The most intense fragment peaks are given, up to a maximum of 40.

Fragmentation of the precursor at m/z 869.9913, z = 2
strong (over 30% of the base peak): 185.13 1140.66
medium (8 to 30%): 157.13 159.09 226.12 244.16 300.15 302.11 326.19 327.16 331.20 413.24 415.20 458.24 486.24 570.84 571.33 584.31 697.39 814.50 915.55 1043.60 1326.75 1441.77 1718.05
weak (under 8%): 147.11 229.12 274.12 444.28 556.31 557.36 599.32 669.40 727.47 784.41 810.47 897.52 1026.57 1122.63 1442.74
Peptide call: IAIDWPQTSGLILSPK
Match confidence: almost certain, 99%
Mods: none | Elemental formula: C81H131N19O23 | Calculated mass: 1737.9665 Da | Error: +0.9 ppm | Bond coverage: 13 of 15 | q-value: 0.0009 | Source protein: dTDP-4-dehydrorhamnose 3,5-epimerase (rfbC, P37745) | Protein positions: 153-168 | Organism: Escherichia coli | Order not shown by the fragments: I1-A2, G10-L11
Explained peaks: y1 +K 147.11, y2 +P 244.16, y3 +S 331.20, y4 +L 444.28, y5 +I 557.36, y7 +GL 727.47, y8 +S 814.50, y9 +T 915.55, y10 +Q 1043.60, y11 +P 1140.66, y11++ 570.84, y12 +W 1326.75, y13 +D 1441.77, b2 +IA 185.13, b4 +ID 413.24, b5 +W 599.32, a2 157.13, int PQ 226.12, int ID 229.12, int DW-CO 274.12, int AID 300.15, int DW 302.11, int PQT 327.16, int IDW 415.20, int AIDW 486.24, int PQTSGL 584.31, W immonium 159.09

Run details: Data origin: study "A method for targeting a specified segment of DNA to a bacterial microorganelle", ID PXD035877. The sample was prepared from Escherichia coli. The sample: strain: JW0336 (Keio collection, lacI deletion); material: affinity-purified Pdu microcompartments; treatment: L-arabinose induction; dose: 0.4% L-arabinose; time: 1 h induction; medium: M9 minimal medium with 0.2% glucose; extract: SDS-PAGE gel band tryptic digest; method: nanoLC C18, solariX XR FT-ICR, HCD MS/MS. Proteins were digested with trypsin. Ion dissociation was performed by HCD.